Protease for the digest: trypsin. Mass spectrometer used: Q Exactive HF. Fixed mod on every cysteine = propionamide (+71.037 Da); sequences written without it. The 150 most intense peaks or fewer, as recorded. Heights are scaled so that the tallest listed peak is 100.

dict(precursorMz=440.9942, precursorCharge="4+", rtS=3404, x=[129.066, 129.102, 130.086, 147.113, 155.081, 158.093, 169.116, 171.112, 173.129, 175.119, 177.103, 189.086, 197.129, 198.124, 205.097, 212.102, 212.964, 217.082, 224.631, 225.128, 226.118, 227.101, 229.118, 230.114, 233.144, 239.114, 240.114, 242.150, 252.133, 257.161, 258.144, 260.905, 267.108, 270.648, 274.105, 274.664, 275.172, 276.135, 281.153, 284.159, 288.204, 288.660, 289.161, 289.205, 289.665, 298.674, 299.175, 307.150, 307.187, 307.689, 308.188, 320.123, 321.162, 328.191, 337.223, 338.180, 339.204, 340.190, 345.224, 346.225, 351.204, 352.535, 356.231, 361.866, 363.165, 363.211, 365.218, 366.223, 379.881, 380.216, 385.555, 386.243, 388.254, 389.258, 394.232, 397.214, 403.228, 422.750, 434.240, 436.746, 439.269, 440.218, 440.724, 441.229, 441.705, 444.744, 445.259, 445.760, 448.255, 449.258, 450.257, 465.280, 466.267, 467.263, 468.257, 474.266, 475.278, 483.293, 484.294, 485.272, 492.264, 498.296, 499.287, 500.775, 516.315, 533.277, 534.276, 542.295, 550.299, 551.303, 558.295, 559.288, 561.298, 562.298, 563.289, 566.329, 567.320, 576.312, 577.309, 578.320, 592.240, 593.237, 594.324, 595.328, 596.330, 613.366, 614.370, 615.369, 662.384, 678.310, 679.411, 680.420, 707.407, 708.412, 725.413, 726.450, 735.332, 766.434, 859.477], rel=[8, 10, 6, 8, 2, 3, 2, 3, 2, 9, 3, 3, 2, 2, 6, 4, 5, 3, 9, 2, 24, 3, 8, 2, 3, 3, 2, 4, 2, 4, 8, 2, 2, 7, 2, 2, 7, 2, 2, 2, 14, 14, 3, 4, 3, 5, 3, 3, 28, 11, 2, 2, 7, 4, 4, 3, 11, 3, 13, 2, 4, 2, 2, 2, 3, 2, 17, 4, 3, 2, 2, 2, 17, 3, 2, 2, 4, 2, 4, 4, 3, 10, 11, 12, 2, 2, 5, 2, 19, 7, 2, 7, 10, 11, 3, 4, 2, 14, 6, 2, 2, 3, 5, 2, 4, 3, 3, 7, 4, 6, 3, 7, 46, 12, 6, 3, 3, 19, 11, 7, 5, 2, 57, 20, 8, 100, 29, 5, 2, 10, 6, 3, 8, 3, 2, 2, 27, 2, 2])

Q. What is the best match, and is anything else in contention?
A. KKEPELFQTVSEGLR
Confidence: very high
Other possibilities: n/a

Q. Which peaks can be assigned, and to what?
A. 175.119 (y1), 288.204 (y2), 345.224 (y3), 474.266 (y4), 561.298 (y5), 281.153 (y5^2), 129.102 (b2^2), 386.243 (b3), 483.293 (b4), 242.150 (b4^2), 725.413 (b6), 363.211 (b6^2), 436.746 (b7^2), 500.775 (b8^2), 551.303 (b9^2), 158.093 (y1-NH3), 328.191 (y3-NH3), 465.280 (b4-H2O), 466.267 (b4-NH3), 233.144 (b4-H2O^2), 594.324 (b5-H2O), 707.407 (b6-H2O), 492.264 (b8-NH3^2), 542.295 (b9-H2O^2), 274.105 (SEG internal), 289.205 (y2 iso1), 346.225 (y3 iso1), 484.294 (b4 iso1), 562.298 (y5 iso1), 595.328 (b5-H2O iso1), 596.330 (b5-H2O iso2), 708.412 (b6-H2O iso1)

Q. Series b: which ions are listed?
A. b2, b3, b4, b6, b7, b8 and b9.